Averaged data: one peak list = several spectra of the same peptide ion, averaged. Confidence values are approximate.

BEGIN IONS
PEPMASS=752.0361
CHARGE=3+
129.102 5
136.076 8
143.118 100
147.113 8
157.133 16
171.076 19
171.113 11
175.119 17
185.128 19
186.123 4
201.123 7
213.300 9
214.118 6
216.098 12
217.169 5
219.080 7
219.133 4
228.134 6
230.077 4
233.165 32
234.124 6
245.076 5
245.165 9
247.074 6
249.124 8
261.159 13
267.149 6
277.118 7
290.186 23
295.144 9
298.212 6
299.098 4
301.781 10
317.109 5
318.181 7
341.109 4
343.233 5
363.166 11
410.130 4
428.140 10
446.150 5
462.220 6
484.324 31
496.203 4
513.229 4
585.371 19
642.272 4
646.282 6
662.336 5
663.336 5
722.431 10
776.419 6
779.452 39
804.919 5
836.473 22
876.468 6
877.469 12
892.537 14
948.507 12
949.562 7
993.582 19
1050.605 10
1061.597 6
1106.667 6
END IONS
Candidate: M(ox)S(ph)KIFEDNSLTIGHTPLVR - 0.55 / M(ox)SKIFEDNS(ph)LTIGHTPLVR - 0.45
Too few site-determining ions to place the modification firmly.
Protein match: Cysteine synthase A (cysK, P0ABK5)
Residues: 1-19
Identified fragments, taking the likeliest candidate:
y1: 175.119
int. DNS-H2O: 299.098
int. DNS: 317.109
int. EDNS: 446.150
y4: 484.324
y5: 585.371
y6: 722.431
y7: 779.452
y8: 892.537
y9: 993.582
y10: 1106.667

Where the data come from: This one is from Escherichia coli. Fragmentation technique: HCD.